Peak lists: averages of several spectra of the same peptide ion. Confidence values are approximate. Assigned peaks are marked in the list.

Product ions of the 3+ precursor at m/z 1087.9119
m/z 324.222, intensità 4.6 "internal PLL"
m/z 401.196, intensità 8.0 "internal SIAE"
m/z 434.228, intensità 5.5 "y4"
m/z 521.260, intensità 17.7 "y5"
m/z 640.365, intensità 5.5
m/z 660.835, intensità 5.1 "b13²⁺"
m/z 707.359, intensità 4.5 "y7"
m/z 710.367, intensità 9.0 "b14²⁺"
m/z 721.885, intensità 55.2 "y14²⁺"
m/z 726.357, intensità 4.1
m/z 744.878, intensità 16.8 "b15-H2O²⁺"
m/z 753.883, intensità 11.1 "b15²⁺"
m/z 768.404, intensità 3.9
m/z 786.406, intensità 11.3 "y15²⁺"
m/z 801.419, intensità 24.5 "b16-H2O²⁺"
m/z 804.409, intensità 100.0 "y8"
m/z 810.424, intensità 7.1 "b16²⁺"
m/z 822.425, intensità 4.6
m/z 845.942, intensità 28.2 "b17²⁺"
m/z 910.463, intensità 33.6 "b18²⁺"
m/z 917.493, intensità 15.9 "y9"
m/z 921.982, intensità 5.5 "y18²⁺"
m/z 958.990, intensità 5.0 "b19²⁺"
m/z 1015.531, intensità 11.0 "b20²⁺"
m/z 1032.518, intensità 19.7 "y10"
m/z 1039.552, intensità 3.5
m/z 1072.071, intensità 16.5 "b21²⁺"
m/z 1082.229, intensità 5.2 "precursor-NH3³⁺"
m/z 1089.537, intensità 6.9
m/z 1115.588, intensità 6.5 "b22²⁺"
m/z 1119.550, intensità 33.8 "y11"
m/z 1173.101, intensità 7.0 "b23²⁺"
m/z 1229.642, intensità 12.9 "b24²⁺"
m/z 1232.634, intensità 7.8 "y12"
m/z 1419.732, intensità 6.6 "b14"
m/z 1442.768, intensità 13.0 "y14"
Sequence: IVLAASGVDHDELVSIAEPLLSDIPSVSGTTR
Match probability: 90%
Runners-up: none
PTMs: none
Molecular formula: C142H237N37O50
Calculated monoisotopic mass: 3260.7140 Da
Order not shown by the fragments: I1-L13, S26-V27, G29-R32

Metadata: Sample source (organism): Zea mays. Method used for fragmentation: CID.